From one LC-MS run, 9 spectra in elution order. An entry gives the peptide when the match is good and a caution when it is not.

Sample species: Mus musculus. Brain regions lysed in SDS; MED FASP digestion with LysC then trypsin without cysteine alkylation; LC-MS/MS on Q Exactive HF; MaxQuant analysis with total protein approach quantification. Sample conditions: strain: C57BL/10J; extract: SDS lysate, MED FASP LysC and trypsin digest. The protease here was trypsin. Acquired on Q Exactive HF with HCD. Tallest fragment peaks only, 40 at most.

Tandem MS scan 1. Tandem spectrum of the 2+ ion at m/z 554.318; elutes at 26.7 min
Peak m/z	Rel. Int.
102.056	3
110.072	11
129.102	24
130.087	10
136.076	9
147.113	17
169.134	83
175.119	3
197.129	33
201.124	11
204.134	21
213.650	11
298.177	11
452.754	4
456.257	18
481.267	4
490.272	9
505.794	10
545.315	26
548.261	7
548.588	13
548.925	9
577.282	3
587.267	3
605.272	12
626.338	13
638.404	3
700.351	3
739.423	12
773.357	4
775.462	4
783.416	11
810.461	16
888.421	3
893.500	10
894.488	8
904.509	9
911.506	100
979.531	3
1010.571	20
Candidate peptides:
1) PVTALRHEGK [firm]
PTMs: none; Calculated monoisotopic mass: 1106.6196 Da; Order not fixed by the main ion series: none
What each peak is: imm. E = 102.056, imm. H = 110.072, y1-H2O = 129.102, y1-NH3 = 130.087, y1 = 147.113, a2 = 169.134, b2 = 197.129, VT internal = 201.124, y2 = 204.134, b3 = 298.177, b8²⁺ = 452.754, y8²⁺ = 456.257, b9²⁺ = 481.267, y9²⁺ = 505.794, p-H2O²⁺ = 545.315, y5 = 626.338, b6 = 638.404, y6 = 739.423, b7 = 775.462, y7 = 810.461, y8-H2O = 893.500, y8-NH3 = 894.488, b8 = 904.509, y8 = 911.506, y9 = 1010.571

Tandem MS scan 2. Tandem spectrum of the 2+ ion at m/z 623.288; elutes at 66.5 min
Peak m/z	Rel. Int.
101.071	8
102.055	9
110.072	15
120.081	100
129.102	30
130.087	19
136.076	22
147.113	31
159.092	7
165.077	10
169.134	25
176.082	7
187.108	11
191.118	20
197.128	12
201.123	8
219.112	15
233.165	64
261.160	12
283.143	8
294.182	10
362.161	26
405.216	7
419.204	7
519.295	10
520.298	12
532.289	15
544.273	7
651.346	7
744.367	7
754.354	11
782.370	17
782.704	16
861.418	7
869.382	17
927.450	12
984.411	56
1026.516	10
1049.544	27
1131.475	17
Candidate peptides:
1) LFDDCTQQFK selected as M+1 [firm]
PTMs: none; Calculated monoisotopic mass: 1243.5543 Da; Species: Mus musculus; Order not fixed by the main ion series: T6-Q8
What each peak is: imm. Q = 101.071, imm. F = 120.081, y1-H2O = 129.102, y1-NH3 = 130.087, y1 = 147.113, a2 = 233.165, b2 = 261.160, y2 = 294.182, y3-NH3 = 405.216, y4-H2O = 532.289, y5 = 651.346, y6 = 754.354, y7 = 869.382, y8 = 984.411, y9 = 1131.475

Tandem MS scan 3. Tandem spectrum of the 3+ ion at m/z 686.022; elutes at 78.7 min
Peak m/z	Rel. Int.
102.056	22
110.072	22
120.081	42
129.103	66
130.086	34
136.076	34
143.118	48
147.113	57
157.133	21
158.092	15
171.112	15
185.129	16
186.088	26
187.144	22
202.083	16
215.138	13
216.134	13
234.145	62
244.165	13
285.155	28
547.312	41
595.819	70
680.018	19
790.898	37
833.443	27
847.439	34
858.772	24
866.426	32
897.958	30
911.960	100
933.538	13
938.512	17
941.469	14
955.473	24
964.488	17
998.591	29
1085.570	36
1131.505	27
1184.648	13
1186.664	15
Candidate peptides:
1) SNLLSRFTRN[+0.9840]EFNLESK [good]
PTMs: deamidation on N10; Calculated monoisotopic mass: 2055.0385 Da; Order not fixed by the main ion series: S1-N2, L3-N10, E11-N13
What each peak is: imm. E = 102.056, imm. F = 120.081, y1-H2O = 129.103, y1-NH3 = 130.086, y1 = 147.113, b2 = 202.083, y2-H2O = 216.134, y2 = 234.145, b10²⁺ = 595.819, p-H2O³⁺ = 680.018, b13²⁺ = 790.898, b14²⁺ = 847.439, y7 = 866.426, b15²⁺ = 911.960, b16²⁺ = 955.473

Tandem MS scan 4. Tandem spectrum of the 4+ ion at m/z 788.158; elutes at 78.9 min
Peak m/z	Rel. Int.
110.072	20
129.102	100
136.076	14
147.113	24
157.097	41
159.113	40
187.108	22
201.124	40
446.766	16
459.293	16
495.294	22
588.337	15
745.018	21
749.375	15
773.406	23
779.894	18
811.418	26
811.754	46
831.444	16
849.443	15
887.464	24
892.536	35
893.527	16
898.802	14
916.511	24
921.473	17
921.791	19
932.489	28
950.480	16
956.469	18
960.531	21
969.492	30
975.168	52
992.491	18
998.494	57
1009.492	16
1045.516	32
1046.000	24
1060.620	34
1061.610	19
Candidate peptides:
1) KPTPIQLNPAPDGSAVN[+0.9840]GTSSAETNLEALQK [tentative]
What each peak is: y1-H2O = 129.102, y1 = 147.113, b8²⁺ = 446.766, y4 = 459.293, b9²⁺ = 495.294, y5 = 588.337, b8 = 892.536, y8 = 916.511, b19-H2O²⁺ = 921.473, b10 = 1060.620

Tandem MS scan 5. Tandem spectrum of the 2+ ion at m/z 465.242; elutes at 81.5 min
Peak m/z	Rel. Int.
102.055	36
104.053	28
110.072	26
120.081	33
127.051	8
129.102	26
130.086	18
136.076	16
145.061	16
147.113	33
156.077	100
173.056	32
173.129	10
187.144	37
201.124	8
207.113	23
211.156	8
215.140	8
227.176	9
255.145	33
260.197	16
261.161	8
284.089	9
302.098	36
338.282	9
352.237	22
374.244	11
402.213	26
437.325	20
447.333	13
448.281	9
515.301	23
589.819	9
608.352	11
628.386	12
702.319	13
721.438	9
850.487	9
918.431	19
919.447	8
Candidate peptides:
1) DGELLFVH [firm]
PTMs: none; Calculated monoisotopic mass: 928.4654 Da; Order not fixed by the main ion series: D1-G2
What each peak is: imm. E = 102.055, imm. H = 110.072, imm. F = 120.081, a2 = 145.061, y1 = 156.077, b2 = 173.056, LL internal = 227.176, y2 = 255.145, LF internal = 261.161, b3-H2O = 284.089, b3 = 302.098, LLF internal = 374.244, y3 = 402.213, y4 = 515.301, y5 = 628.386

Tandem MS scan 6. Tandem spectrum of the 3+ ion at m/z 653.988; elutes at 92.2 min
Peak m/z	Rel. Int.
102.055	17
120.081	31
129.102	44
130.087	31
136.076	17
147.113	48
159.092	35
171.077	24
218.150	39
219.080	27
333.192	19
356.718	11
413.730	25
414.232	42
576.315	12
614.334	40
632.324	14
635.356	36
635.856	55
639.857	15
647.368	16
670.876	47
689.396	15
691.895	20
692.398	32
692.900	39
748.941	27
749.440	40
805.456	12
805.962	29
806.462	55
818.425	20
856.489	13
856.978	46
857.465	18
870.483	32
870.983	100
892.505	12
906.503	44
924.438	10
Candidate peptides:
1) DMDGYVSGLEVRETFLK selected as M+1 [tentative]
What each peak is: imm. E = 102.055, imm. F = 120.081, y1-H2O = 129.102, y1-NH3 = 130.087, imm. Y = 136.076, y1 = 147.113, a2 = 219.080, y11²⁺ = 639.857, y12²⁺ = 689.396

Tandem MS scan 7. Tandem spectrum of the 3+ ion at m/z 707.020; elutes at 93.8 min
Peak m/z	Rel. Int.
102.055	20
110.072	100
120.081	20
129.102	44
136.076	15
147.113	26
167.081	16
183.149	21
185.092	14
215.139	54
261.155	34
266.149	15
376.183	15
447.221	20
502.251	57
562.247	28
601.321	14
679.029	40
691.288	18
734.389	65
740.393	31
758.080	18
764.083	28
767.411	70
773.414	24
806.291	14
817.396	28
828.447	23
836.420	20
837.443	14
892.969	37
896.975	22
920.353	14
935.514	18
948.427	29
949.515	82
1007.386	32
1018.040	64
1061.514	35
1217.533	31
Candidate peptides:
1) EDLMRMTAILQTDVPEEK [good]
PTMs: none; Calculated monoisotopic mass: 2118.0337 Da; Species: Mus musculus; Order not fixed by the main ion series: E1-A8, L10-Q11, T12-D13, P15-E17
What each peak is: a1 = 102.055, y1-H2O = 129.102, y1 = 147.113, y4 = 502.251, y5 = 601.321, y7 = 817.396, b8 = 948.427, b9 = 1061.514

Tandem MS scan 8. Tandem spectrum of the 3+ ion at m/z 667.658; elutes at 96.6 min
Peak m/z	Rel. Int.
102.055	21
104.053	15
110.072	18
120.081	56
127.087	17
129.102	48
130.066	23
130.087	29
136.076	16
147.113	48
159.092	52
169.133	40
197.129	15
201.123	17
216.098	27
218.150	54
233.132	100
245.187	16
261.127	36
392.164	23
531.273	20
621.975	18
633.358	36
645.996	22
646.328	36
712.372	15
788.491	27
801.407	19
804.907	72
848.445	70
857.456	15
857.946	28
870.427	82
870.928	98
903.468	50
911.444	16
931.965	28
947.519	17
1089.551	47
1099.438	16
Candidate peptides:
1) M[+15.9949]LMGEVMREAAFSLAEAK selected as M+1 [tentative]
What each peak is: imm. E = 102.055, imm. M = 104.053, imm. F = 120.081, y1-H2O = 129.102, y1-NH3 = 130.087, y1 = 147.113, b2-CH4SO = 197.129, y2-NH3 = 201.123, y2 = 218.150, a2 = 233.132, b2 = 261.127, b3 = 392.164, p-CH4SO³⁺ = 645.996, p-CH4SO³⁺+i = 646.328, y15²⁺ = 804.907, y16²⁺ = 870.427, y16²⁺+i = 870.928

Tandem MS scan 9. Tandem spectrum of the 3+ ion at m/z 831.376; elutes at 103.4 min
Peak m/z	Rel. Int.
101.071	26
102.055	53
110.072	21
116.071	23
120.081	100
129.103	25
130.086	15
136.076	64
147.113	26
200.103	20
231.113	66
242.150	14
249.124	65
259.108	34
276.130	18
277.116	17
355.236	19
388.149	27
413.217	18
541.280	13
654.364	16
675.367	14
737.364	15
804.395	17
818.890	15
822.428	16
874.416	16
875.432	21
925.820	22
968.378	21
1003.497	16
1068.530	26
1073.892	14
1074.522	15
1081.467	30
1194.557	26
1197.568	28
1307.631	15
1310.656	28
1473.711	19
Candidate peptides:
1) EFESSFQ[+0.9840]YYLENNWLQHEK [tentative]
2) EFESSFQYYLENNWLQHEK selected as M+1 [tentative]
Species: Mus musculus
What each peak is (first sequence): imm. Q = 101.071, a1 = 102.055, imm. H = 110.072, imm. F = 120.081, y1-H2O = 129.103, y1-NH3 = 130.086, imm. Y = 136.076, y1 = 147.113, LQ internal = 242.150, a2 = 249.124, b2-H2O = 259.108, b2 = 277.116, b3-H2O = 388.149, y3 = 413.217, y4 = 541.280, y5 = 654.364, y11²⁺ = 737.364, y12²⁺ = 818.890, y6-H2O = 822.428, y13-H2O²⁺ = 874.416, y8 = 1068.530, y9 = 1197.568, y10 = 1310.656, y11 = 1473.711